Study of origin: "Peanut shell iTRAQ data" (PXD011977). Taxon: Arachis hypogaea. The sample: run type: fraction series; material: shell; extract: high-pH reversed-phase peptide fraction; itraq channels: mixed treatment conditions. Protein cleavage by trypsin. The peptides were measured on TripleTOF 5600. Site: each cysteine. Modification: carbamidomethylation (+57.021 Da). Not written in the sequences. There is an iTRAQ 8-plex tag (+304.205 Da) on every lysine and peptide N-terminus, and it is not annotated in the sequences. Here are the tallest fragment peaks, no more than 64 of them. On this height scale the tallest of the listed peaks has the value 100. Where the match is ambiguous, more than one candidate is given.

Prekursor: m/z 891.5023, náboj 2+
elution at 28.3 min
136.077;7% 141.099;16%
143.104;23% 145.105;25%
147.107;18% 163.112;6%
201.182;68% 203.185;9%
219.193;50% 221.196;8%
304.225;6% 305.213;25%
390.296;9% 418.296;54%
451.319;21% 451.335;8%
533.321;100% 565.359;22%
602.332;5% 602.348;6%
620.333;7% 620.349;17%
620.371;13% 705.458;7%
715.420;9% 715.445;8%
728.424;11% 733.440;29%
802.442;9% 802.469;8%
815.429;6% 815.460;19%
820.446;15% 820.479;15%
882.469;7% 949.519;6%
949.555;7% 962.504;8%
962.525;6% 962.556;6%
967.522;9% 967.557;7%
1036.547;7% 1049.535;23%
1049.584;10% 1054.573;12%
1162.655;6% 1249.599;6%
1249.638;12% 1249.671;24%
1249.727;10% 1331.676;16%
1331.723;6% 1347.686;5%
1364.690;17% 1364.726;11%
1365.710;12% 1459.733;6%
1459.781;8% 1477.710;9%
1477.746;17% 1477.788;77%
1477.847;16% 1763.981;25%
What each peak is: 451.319 = y1 +K; 565.359 = y2 +N; 728.424 = y3 +Y; 815.460 = y4 +S; 962.525 = y5 +F; 1162.655 = y7 +LS; 1249.671 = y8 +S; 1364.690 = y9 +D; 418.296 = b1 +L; 533.321 = b2 +D; 620.349 = b3 +S; 733.440 = b4 +L; 820.479 = b5 +S; 967.557 = b6 +F; 1054.573 = b7 +S; 1331.676 = b9 +YN; 1347.686 = y9-NH3; 602.348 = b3-H2O; 715.420 = b4-H2O; 802.469 = b5-H2O; 949.519 = b6-H2O; 1036.547 = b7-H2O; 390.296 = a1; 136.077 = Imm-Y; 305.213 = whole tag
Peptide call: LDSLSFSYNK
How sure: very strong, 99%
Chemical formula: C67[13C]14H128N18[15N]2O24 | Monoisotopic mass: 1780.9821 Da | Matched intensity: 44% | Bonds covered: 9 of 9 | Protein: Mannose/glucose-binding lectin (B4UWC8) | Organism: Arachis hypogaea | Observed mass: 1780.990 Da